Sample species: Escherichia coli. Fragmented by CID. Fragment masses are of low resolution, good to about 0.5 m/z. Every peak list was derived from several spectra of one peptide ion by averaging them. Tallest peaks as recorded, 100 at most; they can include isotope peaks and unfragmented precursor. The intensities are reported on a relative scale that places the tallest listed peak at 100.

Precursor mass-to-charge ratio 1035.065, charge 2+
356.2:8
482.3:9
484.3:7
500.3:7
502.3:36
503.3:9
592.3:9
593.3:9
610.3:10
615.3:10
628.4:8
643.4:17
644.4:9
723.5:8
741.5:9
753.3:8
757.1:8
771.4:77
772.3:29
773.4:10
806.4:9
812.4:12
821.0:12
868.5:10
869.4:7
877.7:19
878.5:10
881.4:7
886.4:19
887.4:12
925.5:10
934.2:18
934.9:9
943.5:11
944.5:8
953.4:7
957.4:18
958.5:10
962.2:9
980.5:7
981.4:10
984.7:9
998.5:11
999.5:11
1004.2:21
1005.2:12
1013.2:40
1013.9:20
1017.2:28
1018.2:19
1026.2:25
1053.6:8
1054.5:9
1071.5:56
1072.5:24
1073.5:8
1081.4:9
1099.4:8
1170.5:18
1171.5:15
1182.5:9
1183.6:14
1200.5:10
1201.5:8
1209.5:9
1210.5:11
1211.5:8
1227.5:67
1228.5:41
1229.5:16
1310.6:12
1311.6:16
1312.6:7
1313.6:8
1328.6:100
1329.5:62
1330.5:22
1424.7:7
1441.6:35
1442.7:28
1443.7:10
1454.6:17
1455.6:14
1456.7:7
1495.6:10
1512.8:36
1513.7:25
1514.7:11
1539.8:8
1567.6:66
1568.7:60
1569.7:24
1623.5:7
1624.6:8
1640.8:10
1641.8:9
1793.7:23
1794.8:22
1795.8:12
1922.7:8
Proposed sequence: TTLLQAITGVNADRLPEEK [99%]
Matched intensity: 68%
Source protein: Selenocysteine-specific elongation factor (selB, P14081)
Residues the ladder does not order: P16-E18
Interpreted peaks:
  484.3 y4-H2O
  502.3 y4
  503.3 y4 isotope
  610.3 b6-H2O
  615.3 y5
  628.4 b6
  723.5 b7-H2O
  741.5 b7
  753.3 y6-H2O
  757.1 y14++
  771.4 y6
  772.3 y6 isotope
  821.0 y15++
  868.5 y16-H2O++ or y7-H2O
  877.7 y16++
  881.4 b9-H2O
  886.4 y7
  887.4 y7 isotope
  934.2 y17++
  957.4 y8
  958.5 y8 isotope
  980.5 b10-H2O
  981.4 b10-NH3
  984.7 y18++
  998.5 b10
  1026.2 prec-H2O++
  1053.6 y9-H2O
  1054.5 y9-NH3
  1071.5 y9
  1072.5 y9 isotope
  1170.5 y10
  1171.5 y10 isotope
  1183.6 b12
  1209.5 y11-H2O
  1210.5 y11-NH3
  1211.5 y11-NH3 isotope
  1227.5 y11
  1228.5 y11 isotope
  1310.6 y12-H2O
  1311.6 y12-NH3
  1312.6 y12-NH3 isotope
  1328.6 y12
  1329.5 y12 isotope
  1424.7 y13-NH3
  1441.6 y13
  1442.7 y13 isotope
  1454.6 b14
  1455.6 b14 isotope
  1512.8 y14
  1513.7 y14 isotope
  1567.6 b15
  1568.7 b15 isotope
  1640.8 y15
  1641.8 y15 isotope
  1922.7 b18